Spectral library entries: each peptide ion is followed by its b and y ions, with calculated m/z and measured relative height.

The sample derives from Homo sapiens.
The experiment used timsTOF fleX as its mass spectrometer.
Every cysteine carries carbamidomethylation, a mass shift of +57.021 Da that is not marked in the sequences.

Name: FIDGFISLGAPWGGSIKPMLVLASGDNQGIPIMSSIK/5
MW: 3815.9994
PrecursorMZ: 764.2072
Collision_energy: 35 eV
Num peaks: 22
376.187 13 b3
388.223 22 y7^2+
433.208 13 b4
565.301 16 y5
580.277 16 b5
678.385 6 y6
693.361 12 b6
723.867 28 y14^2+
759.385 14 y15^2+
775.438 100 y7
780.393 12 b7
888.522 11 y8
893.477 11 b8
945.544 12 y9
950.498 7 b9
1021.535 14 b10
1044.553 11 b20^2+
1073.602 7 y10
1094.087 15 b21^2+
1150.629 10 b22^2+
1187.645 11 y11
1257.177 11 y25^2+

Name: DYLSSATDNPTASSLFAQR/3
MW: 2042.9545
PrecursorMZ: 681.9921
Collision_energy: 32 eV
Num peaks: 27
279.098 62 b2
303.178 26 y2
374.215 47 y3
392.182 41 b3
404.719 54 y7^2+
479.214 23 b4
521.283 67 y4
539.288 45 y10^2+
596.309 43 y11^2+
634.367 42 y5
637.283 16 b6
704.347 46 y13^2+
721.399 100 y6
738.330 31 b7
739.865 35 y14^2+
808.431 93 y7
826.897 54 y16^2+
853.357 46 b8
879.468 32 y8
883.439 41 y17^2+
967.400 45 b9
980.516 42 y9
1077.569 61 y10
1191.612 36 y11
1236.538 20 b12
1306.639 29 y12
1407.686 24 y13

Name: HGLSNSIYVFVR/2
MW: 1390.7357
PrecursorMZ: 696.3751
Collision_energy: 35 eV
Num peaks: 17
308.172 100 b3
395.204 43 b4
509.247 53 b5
520.324 27 y4
596.279 41 b6
683.388 31 y5
709.363 40 b7
796.472 29 y6
872.426 40 b8
883.504 24 y7
971.495 5 b9
997.547 11 y8
1084.579 61 y9
1118.563 14 b10
1197.663 35 y10
1217.631 11 b11
1254.684 40 y11

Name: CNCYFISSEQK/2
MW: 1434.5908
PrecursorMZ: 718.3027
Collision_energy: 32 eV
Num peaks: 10
275.081 58 b2
435.112 100 b3
491.246 42 y4
578.278 54 y5
598.175 64 b4
691.362 53 y6
745.243 29 b5
838.430 54 y7
1001.494 64 y8
1161.525 60 y9

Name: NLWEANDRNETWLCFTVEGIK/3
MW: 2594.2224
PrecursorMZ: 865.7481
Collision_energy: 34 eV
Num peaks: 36
228.134 42 b2
260.197 49 y2
317.218 19 y3
414.214 75 b3
446.261 37 y4
477.242 56 y8^2+
533.784 100 y9^2+
543.256 44 b4
545.329 34 y5
614.293 49 b5
621.779 66 b10^2+
626.823 81 y10^2+
646.377 39 y6
672.302 59 b11^2+
677.347 45 y11^2+
765.342 69 b12^2+
793.445 38 y7
821.884 20 b13^2+
843.363 22 b7
901.899 18 b14^2+
934.454 20 y15^2+
953.476 74 y8
991.475 59 y16^2+
999.464 44 b8
1025.957 54 b16^2+
1026.994 49 y17^2+
1066.560 13 y9
1091.515 40 y18^2+
1140.013 39 b18^2+
1168.524 29 b19^2+
1184.555 58 y19^2+
1225.066 40 b20^2+
1242.550 17 b10
1252.639 17 y10
1343.597 27 b11
1529.677 14 b12

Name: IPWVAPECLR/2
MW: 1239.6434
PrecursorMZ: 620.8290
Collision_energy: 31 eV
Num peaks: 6
397.223 37 b3
496.292 32 b4
674.329 86 y5
745.366 100 y6
844.435 53 y7
1030.514 81 y8

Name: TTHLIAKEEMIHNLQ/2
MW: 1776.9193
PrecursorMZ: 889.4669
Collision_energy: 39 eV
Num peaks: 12
340.162 58 b3
453.246 59 b4
511.262 12 y4
566.330 100 b5
637.367 90 b6
755.387 62 y6
884.429 49 y7
894.504 37 b8
1013.472 50 y8
1023.547 24 b9
1267.672 33 b11
1404.730 65 b12

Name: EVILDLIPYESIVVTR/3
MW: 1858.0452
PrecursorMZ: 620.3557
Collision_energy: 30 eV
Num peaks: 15
229.118 52 b2
342.202 100 b3
375.235 82 y3
455.286 78 b4
474.303 10 y4
532.293 73 y9^2+
570.313 41 b5
587.388 77 y5
674.420 79 y6
683.397 84 b6
796.482 23 b7
803.462 52 y7
966.525 67 y8
1063.578 16 y9
1404.773 40 y12

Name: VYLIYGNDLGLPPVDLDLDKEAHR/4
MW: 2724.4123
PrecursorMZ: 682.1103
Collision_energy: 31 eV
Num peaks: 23
320.680 38 y5^2+
376.223 22 b3
489.307 25 b4
512.258 22 y4
606.304 25 y10^2+
640.353 18 y5
652.370 16 b5
655.839 34 y11^2+
704.365 30 y12^2+
709.392 10 b6
752.891 100 y13^2+
755.379 14 y6
823.435 15 b7
837.944 31 y15^2+
868.464 23 y7
894.486 12 y16^2+
938.462 13 b8
1037.532 20 y19^2+
1051.546 3 b9
1096.575 17 y9
1108.567 15 b10
1221.651 25 b11
1504.775 13 y13